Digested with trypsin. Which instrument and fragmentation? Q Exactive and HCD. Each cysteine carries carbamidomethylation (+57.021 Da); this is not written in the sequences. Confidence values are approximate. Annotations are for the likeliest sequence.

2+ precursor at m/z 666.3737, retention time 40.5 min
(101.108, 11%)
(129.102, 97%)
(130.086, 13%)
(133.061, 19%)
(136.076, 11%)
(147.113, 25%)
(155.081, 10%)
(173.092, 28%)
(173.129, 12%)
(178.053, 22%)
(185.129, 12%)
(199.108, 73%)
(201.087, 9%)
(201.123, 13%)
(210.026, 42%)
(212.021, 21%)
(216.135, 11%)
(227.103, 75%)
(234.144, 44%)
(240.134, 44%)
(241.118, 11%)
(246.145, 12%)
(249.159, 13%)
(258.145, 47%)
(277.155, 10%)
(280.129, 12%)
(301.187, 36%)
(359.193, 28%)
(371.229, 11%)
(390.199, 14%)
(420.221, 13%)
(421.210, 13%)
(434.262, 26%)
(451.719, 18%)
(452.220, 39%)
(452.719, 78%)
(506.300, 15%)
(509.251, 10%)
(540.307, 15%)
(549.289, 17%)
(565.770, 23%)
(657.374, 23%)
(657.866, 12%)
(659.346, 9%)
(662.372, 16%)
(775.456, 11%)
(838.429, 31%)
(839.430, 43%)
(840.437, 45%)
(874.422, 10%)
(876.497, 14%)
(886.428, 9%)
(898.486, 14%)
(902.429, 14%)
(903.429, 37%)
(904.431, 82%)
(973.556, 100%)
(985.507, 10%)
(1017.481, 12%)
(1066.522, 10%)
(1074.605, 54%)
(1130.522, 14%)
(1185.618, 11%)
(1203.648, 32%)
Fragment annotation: 973.556 = y9, 129.102 = y1-H2O, 1074.605 = y10, 258.145 = b2, 234.144 = y2, 240.134 = b2-H2O, 1203.648 = y11, 359.193 = b3, 434.262 = y4, 147.113 = y1, 657.374 = p-H2O 2+, 549.289 = y5, 662.372 = y6, 898.486 = b8, 876.497 = y8, 130.086 = y1-NH3, 657.866 = p-NH3 2+, 101.108 = a1, 241.118 = b2-NH3, 775.456 = y7, 216.135 = y2-H2O
Top candidate: KETPTLLDSISK
Certainty: 99%
Modifications: none | Molecular formula: C58H102N14O21 | Mass error: -1.2 ppm | Explained intensity: 39% | Bonds covered: 10 of 11 | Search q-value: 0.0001